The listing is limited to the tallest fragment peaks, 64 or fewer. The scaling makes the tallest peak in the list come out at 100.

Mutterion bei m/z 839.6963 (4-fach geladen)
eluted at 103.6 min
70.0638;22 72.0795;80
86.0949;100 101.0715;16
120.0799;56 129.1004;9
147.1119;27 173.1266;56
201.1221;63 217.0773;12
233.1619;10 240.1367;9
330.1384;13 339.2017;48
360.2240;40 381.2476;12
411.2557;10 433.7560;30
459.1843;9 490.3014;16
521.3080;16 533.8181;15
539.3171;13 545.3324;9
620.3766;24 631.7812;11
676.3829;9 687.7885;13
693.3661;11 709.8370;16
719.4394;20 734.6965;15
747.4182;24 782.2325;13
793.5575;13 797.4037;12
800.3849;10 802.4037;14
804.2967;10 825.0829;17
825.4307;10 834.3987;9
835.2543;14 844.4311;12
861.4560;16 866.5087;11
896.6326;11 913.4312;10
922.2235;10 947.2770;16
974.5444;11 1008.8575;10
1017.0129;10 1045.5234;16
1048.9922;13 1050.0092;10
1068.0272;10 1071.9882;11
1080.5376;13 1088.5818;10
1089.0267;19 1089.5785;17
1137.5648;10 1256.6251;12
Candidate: TVPAAVPAIVFLSGGQSEEEATLNLNAMNK[Carbamyl]LK - 35%
Observed mass: 3354.756 Da
Peak annotations:
86.0949,imm(L/I)
72.0795,imm(V)
201.1221,b_2+
173.1266,a_2+
120.0799,imm(F)
339.2017,internal VPAA
147.1119,y_1+
747.4182,y_6+
70.0638,imm(P)
1089.0267,y_20++
101.0715,imm(Q)
861.4560,y_7+
1045.5234,y_19++
521.3080,b_6-H2O+
330.1384,internal SGGQ
539.3171,b_6+
844.4311,y_7-NH3+
381.2476,internal VPAI
974.5444,y_8+
1017.0129,y_18++
1088.5818,y_9+
545.3324,y_4+
676.3829,y_5+
129.1004,y_1-H2O+

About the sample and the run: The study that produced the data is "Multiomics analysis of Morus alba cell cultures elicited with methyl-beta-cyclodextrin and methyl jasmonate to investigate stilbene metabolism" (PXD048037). The sample originates from Morus alba. Digestion: trypsin. The measurements used 6550 iFunnel Q-TOF LC/MS as the mass spectrometer and CID for fragmentation.